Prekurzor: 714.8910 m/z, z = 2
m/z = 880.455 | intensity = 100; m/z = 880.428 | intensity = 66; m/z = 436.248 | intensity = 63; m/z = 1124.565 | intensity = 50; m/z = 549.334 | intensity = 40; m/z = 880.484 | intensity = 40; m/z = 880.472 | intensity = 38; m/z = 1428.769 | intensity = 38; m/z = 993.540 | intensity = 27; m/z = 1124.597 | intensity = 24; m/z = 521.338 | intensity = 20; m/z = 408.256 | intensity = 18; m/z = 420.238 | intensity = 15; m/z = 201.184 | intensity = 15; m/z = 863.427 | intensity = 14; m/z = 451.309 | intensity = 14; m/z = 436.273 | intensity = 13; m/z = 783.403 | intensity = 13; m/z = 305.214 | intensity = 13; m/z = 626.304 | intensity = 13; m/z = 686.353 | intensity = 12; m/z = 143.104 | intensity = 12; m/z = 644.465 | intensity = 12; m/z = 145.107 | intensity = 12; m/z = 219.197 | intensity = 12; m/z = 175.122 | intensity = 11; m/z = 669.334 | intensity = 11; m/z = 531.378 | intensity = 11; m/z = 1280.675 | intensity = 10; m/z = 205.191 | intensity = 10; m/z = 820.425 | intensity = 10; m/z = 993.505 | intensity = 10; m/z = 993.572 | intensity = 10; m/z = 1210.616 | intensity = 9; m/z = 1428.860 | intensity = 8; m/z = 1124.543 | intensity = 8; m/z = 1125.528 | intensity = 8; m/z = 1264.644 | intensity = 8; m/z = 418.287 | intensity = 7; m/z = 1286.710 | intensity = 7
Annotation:
y1 175.122
tag ion 305.214
a1 408.256
b1 436.248
a2 521.338
b2 549.334
y5-NH3 669.334
y5 686.353
y6 783.403
y7-NH3 863.427
y7 880.455
y8 993.540
Peptide: [+304.2054]-MLPPPPMWR (prob. 99%)
Formula: C60[13C]7H105N16[15N]O13S2 | Calculated mass: 1427.7724 Da | Organism: Felis catus | Observed mass: 1427.767 Da | Order not shown by the fragments: P5-W8

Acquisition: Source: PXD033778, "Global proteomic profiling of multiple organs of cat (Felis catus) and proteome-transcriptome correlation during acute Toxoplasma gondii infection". The analysed material came from Felis catus. The proteins underwent trypsin digestion. The data come from TripleTOF 5600.